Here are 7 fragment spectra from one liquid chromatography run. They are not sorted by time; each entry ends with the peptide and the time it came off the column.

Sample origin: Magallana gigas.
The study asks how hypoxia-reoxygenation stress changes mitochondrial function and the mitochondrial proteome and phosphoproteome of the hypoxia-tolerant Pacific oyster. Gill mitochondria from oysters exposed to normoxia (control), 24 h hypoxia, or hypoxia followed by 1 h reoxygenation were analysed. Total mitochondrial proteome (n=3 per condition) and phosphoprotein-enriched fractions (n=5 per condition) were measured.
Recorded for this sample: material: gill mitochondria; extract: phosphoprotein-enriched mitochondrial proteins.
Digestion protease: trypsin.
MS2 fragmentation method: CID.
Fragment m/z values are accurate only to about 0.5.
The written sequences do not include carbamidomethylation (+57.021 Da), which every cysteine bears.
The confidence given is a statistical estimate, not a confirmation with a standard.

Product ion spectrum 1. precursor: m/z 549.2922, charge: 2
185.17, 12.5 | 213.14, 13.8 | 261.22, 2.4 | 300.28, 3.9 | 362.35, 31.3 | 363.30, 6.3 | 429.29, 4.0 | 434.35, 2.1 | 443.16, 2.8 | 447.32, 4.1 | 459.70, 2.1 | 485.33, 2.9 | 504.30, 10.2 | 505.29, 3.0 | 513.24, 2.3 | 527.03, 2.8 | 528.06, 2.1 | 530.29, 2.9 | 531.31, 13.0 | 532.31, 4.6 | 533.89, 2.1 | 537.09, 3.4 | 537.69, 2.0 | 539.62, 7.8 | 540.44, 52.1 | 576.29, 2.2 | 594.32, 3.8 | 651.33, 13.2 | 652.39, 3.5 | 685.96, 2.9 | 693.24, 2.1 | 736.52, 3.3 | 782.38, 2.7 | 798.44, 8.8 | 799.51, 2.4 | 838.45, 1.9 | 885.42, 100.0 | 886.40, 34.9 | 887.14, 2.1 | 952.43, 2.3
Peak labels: y2 +NK = 261.22, y4 +GW = 504.30, y6 +FF = 798.44, y7 +S = 885.42, b2 +LV = 213.14, b3 +S = 300.28, b5 +FF = 594.32, b5-H2O = 576.29, a2 = 185.17, y5 or b6 = 651.33, precursor-H2O++ = 540.44, y4 iso1 = 505.29, y6 iso1 = 799.51, y7 iso1 = 886.40
Suggested sequence: LVSFFGWNK
Confidence: 99%
Runners-up: none
Eluted at 118.4 min

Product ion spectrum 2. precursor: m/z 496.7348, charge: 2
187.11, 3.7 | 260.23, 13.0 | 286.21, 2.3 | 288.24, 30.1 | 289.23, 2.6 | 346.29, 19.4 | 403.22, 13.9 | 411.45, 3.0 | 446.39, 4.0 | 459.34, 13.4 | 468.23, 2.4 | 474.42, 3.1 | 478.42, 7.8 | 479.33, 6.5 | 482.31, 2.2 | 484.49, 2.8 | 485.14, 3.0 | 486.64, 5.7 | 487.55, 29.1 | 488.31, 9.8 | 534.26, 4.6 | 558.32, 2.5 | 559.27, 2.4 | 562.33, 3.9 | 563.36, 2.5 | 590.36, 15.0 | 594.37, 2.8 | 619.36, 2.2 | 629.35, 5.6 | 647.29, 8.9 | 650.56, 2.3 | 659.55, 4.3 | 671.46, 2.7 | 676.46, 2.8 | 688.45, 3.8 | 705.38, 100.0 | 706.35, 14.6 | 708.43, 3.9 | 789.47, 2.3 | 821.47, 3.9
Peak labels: y2 +NR = 289.23, y3 +G = 346.29, y4 +L = 459.34, y5 +M = 590.36, y6 +D = 705.38, y7++ +W = 446.39, b2 +TW = 288.24, b3 +D = 403.22, b4 +M = 534.26, b5 +L = 647.29, y6-NH3 = 688.45, b5-H2O = 629.35, a2 = 260.23, a5 = 619.36, precursor-H2O++ = 487.55, y6 iso1 = 706.35
Suggested sequence: TWDMLGNR
Confidence: 99%
Runners-up: none
Eluted at 81.8 min

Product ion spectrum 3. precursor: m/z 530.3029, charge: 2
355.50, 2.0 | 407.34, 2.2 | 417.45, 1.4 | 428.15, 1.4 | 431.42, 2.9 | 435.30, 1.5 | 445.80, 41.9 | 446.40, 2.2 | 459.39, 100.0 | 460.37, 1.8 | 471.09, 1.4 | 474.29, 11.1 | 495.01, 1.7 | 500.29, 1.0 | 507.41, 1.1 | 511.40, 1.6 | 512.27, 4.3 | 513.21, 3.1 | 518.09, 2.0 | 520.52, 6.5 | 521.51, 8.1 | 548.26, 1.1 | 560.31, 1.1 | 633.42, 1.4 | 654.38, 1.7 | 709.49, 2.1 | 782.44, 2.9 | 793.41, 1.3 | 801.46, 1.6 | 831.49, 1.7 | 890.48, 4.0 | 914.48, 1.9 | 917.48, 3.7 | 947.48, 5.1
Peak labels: y3 +WLK = 446.40, y7 = 917.48, y7++ = 459.39, b7-H2O = 782.44, precursor-H2O++ = 521.51
Suggested sequence: AAPFINWLK
Confidence: 95%
Runners-up: none
Eluted at 113.8 min

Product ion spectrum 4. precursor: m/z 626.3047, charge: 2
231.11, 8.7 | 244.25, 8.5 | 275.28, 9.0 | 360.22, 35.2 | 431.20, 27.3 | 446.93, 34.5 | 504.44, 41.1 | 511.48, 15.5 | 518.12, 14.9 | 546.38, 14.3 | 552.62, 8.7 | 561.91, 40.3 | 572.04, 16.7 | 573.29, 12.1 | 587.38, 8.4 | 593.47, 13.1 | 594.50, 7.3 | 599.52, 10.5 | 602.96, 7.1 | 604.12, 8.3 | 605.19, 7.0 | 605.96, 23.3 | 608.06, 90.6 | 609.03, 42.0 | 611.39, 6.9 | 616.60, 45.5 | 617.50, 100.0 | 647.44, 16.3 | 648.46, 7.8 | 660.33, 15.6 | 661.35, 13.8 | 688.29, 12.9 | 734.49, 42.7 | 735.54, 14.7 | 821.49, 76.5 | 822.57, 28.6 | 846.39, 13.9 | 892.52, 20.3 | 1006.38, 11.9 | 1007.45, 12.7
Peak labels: y2 +KK = 275.28, y5 +SAL = 546.38, y6 +T = 647.44, y7 +S = 734.49, y8 +S = 821.49, y9 +A = 892.52, y9++ = 446.93, y10 +D = 1007.45, y10++ = 504.44, y11++ +D = 561.91, b3 +(ac)-SDD = 360.22, b4 +A = 431.20, b5 +S = 518.12, b6 +S = 605.19, b7-H2O = 688.29, b9-H2O = 846.39, precursor-H2O++ = 617.50, y6 iso1 = 648.46, y7 iso1 = 735.54, y8 iso1 = 822.57
Suggested sequence: (ac)-SDDASSTSALKK
Confidence: 99%
Runners-up: none
Eluted at 24.4 min

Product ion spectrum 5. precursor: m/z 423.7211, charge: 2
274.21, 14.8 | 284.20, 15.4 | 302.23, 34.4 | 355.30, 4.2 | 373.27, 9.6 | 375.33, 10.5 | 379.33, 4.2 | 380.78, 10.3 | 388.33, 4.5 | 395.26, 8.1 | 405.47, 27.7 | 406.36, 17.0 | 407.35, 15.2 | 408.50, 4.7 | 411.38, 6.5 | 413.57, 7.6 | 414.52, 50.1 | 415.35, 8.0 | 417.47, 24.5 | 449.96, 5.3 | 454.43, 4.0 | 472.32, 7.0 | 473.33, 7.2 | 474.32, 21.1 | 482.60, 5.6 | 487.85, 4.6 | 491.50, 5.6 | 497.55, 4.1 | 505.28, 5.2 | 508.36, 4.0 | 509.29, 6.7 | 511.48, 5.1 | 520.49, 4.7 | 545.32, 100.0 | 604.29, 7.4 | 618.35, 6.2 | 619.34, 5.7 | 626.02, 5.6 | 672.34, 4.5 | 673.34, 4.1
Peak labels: y3 +IDK = 375.33, y4 +V = 474.32, y5 +A = 545.32, b2 +DW = 302.23, b3 +A = 373.27, b4 +V = 472.32, b2-H2O = 284.20, b3-H2O = 355.30, a2 = 274.21, precursor-H2O++ = 414.52
Suggested sequence: DWAVIDK
Confidence: 90%
Runners-up: none
Eluted at 76.0 min

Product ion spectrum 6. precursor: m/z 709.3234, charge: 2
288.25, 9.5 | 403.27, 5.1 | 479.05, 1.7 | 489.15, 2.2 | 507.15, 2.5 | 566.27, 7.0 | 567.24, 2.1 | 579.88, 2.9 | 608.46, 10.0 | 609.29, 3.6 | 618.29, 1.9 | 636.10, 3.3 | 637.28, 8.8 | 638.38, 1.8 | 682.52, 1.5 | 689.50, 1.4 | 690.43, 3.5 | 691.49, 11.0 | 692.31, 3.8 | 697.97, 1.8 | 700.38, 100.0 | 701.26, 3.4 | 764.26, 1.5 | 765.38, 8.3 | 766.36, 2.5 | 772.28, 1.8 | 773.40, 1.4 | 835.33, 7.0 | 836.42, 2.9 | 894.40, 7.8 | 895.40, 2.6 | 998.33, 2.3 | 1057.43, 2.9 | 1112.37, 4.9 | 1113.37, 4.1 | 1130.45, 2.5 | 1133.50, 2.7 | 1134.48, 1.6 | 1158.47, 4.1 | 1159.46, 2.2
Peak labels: y2 +IR = 288.25, y3 +D = 403.27, y4 +Y = 566.27, y5 +A = 637.28, y6 +Q = 765.38, y7 +E = 894.40, y8 +Y = 1057.43, y9 +T = 1158.47, y9++ = 579.88, b9 = 1130.45, b4-NH3 = 507.15, b6-NH3 = 764.26, b7-NH3 = 835.33, b8-NH3 = 998.33, b9-H2O = 1112.37, precursor-H2O++ = 700.38, y4 iso1 = 567.24, y5 iso1 = 638.38, y6 iso1 = 766.36, b7-NH3 iso1 = 836.42, y7 iso1 = 895.40, y9 iso1 = 1159.46
Suggested sequence: QMTYEQAYDIR
Confidence: 99%
Runners-up: none
Eluted at 71.0 min

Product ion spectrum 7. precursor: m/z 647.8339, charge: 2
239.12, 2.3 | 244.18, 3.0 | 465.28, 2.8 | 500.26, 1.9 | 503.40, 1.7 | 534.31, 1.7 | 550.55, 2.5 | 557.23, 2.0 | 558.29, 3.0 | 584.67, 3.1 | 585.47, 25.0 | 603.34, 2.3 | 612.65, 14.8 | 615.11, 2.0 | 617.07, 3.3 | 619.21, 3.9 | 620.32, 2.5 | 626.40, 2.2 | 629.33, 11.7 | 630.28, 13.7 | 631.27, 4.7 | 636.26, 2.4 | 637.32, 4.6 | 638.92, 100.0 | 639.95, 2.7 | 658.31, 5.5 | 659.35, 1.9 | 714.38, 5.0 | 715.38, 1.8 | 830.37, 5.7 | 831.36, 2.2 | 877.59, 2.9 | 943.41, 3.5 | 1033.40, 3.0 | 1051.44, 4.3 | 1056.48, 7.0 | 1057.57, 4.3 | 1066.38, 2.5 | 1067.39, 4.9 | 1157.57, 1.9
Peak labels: y2 +PK = 244.18, y5 +PSE = 557.23, y6 +T = 658.31, y8 +GD = 830.37, y9 +L = 943.41, y10 +L = 1056.48, y11 +T = 1157.57, b2 +HT = 239.12, b4 +LL = 465.28, b6 +GD = 637.32, b10 = 1051.44, b6-H2O = 619.21, b10-H2O = 1033.40, precursor-H2O++ = 638.92, y6 iso1 = 659.35, y8 iso1 = 831.36, y10 iso1 = 1057.57
Suggested sequence: HTLLGDTPSEPK
Confidence: 99%
Runners-up: none
Eluted at 44.9 min